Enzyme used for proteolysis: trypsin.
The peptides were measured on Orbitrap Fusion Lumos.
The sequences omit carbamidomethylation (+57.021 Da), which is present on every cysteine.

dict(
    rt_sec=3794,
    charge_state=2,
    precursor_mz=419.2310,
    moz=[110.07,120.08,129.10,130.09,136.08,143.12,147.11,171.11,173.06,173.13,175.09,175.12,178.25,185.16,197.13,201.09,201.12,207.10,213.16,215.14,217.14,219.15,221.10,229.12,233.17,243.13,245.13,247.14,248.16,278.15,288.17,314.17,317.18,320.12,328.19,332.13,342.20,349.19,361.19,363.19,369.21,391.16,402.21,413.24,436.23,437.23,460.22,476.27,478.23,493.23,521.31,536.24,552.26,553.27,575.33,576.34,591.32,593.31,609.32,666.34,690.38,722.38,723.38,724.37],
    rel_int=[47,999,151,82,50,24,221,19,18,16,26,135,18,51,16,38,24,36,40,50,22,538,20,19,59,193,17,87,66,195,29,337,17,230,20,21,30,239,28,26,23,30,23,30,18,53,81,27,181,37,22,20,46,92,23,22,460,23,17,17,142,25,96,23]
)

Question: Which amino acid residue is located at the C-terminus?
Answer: Lysine (K)

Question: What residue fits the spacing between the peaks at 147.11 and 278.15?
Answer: The spacing comes out at 131.04. That corresponds to methionine (M), residue mass 131.04.

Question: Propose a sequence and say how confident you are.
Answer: FVIEAMK
P(correct): 0.99

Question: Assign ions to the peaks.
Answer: 147.11 is y1+, 278.15 is y2+, 349.19 is y3+, 478.23 is y4+, 591.32 is y5+, 690.38 is y6+, 247.14 is b2+, 129.10 is y1-H2O+, 130.09 is y1-NH3+, 460.22 is y4-H2O+, 219.15 is a2+, 185.16 is int. VI-CO, 201.09 is int. EA, 213.16 is int. VI, 215.14 is int. IE-CO, 243.13 is int. IE, 314.17 is int. IEA, 332.13 is int. EAM, 342.20 is int. VIE, 413.24 is int. VIEA, 120.08 is imm F

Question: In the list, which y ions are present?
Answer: y1, y2, y3, y4, y5 and y6.

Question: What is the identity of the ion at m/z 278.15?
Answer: The m/z 278.15 peak is y2+, meaning the last 2 residues (MK), charge 1+.